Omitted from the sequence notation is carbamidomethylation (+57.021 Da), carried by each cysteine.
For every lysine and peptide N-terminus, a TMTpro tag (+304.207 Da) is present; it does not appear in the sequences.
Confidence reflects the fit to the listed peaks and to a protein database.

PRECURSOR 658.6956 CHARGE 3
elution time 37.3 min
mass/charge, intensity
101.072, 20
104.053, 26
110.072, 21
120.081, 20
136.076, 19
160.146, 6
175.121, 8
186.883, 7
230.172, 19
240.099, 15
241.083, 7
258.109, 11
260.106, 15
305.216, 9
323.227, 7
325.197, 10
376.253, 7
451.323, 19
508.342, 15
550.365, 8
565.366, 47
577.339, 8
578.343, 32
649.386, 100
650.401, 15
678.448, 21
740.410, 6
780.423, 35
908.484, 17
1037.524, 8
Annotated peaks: y1 +K (451.323), y2 +G (508.342), y3 +G (565.366), y4 +L (678.448), b3 +SSV (578.343), b4 +A (649.386), b5 +M (780.423), b6 +Q (908.484), b7 +E (1037.524), int. QE-H2O (240.099), int. QE (258.109), int. MQ (260.106), imm Q (101.072), imm M (104.053), whole tag (305.216)
Possible identities:
  SSVAMQEQMLGGK (prob. 99%)
Monoisotopic mass: 1973.0571 Da; Cleavages seen: 9 of 12; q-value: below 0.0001; Species: Mus musculus; Neutral mass: 1973.065 Da; Order not shown by the fragments: S1-V3, Q8-M9

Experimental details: The specimen is from Mus musculus. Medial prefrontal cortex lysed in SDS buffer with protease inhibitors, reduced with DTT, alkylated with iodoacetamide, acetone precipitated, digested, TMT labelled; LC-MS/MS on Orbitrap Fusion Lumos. The sample: material: medial prefrontal cortex. Proteins were cut into peptides with trypsin. Instrument of acquisition: Orbitrap Fusion Lumos.